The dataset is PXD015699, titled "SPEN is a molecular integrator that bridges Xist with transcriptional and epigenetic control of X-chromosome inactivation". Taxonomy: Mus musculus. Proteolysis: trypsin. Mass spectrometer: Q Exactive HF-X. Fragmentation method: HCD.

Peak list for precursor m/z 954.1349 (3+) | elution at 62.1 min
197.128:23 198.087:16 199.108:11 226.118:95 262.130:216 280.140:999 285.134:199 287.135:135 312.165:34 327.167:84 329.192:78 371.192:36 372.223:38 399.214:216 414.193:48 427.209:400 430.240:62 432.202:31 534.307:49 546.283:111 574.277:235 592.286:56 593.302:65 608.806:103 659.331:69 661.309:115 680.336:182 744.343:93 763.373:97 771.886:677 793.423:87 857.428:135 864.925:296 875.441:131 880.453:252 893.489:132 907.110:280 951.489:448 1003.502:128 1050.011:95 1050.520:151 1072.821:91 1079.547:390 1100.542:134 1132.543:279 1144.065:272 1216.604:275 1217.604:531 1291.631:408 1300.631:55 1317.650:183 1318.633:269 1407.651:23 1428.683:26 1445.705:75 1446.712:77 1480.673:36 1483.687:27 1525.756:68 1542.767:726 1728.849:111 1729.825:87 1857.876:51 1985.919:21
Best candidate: AAHFFSTLQEWPQTHQASISYTGPR 0.99
Chemical formula: C130H186N36O38
Monoisotopic mass: 2859.3729 Da
Precursor error: +3.5 ppm
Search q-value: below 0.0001
Protein's organism: Mus musculus
Measured neutral mass: 2859.383 Da
Residues the ladder does not order: A1-H3, G23-R25
Ion assignments:
226.118 → PQ internal
262.130 → b3-H2O
280.140 → b3
285.134 → HF internal
287.135 → QAS internal
312.165 → y3-NH3
327.167 → PQT internal
329.192 → y3
371.192 → LQE internal
399.214 → a4
427.209 → b4
430.240 → y4
432.202 → HFF internal
546.283 → a5
574.277 → b5
592.286 → PQTHQ internal
593.302 → y5
608.806 → y11 2+
659.331 → y12 2+
661.309 → b6
680.336 → y6
744.343 → b7-H2O
771.886 → y14 2+
793.423 → y7
857.428 → b8-H2O
864.925 → y15 2+
875.441 → b8
880.453 → y8
951.489 → y9
1003.502 → b9
1050.011 → y18 2+
1050.520 → y18 2+ isotope
1079.547 → y10
1100.542 → y19 2+
1132.543 → b10
1144.065 → y20 2+
1216.604 → y11
1217.604 → y21 2+
1317.650 → y12
1428.683 → y13-NH3
1445.705 → y13
1446.712 → y13 isotope
1542.767 → y14
1728.849 → y15
1857.876 → y16